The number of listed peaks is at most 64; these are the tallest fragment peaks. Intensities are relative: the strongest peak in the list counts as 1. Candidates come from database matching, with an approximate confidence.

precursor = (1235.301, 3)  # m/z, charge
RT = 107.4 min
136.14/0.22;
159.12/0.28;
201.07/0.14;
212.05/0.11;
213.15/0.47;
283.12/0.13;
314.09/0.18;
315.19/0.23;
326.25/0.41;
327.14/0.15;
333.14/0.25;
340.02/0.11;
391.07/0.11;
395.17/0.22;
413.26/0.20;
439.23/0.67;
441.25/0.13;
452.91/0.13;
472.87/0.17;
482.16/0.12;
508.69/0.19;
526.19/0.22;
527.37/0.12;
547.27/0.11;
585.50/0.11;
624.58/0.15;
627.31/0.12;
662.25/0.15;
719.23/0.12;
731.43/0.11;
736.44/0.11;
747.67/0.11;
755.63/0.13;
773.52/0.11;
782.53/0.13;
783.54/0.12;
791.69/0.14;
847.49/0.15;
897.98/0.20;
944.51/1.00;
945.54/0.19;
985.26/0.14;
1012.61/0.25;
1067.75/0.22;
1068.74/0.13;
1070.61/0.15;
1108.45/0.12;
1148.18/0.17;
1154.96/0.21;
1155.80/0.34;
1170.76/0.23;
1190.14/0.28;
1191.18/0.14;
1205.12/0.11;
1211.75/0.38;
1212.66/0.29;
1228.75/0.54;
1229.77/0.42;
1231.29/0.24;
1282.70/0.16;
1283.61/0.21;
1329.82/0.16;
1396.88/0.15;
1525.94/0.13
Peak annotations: {"y2": 333.14, "y4": 547.27, "y5": 662.25, "y7": 847.49, "y8": 944.51, "y8++": 472.87, "y12": 1282.70, "y13": 1396.88, "b2": 213.15, "b3": 326.25, "b4": 439.23, "b5": 526.19, "b11": 1067.75, "y2-H2O": 315.19, "y11 or b23++": 1211.75, "imm(Y)": 136.14, "imm(W)": 159.12, "y8 M+1": 945.54, "b11 M+1": 1068.74}
Peptide candidates:
1) IVLLSPTGTANPYYAEFGWVGANAGPLPNADTLWK 0.90
Formula: C174H255N41O49
Calculated monoisotopic mass: 3702.8722 Da
Explained intensity: 42%
Backbone bonds with an ion: 12 of 34
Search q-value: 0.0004
Protein: Membrane protein insertase YidC (yidC, A9W590)
Neutral mass: 3702.881 Da
Order taken from the database: I1-V2, P6-N11, P12-A22, A24-L27, N29-A30, T32-L33, W34-K35

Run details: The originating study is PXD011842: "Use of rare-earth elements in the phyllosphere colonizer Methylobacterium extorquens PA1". Sample organism: Methylorubrum extorquens PA1. Proteins were proteolysed with trypsin. The instrument in this experiment was Orbitrap Fusion; ions were fragmented by HCD. Low-resolution MS/MS; allow 0.5 m/z on fragment masses.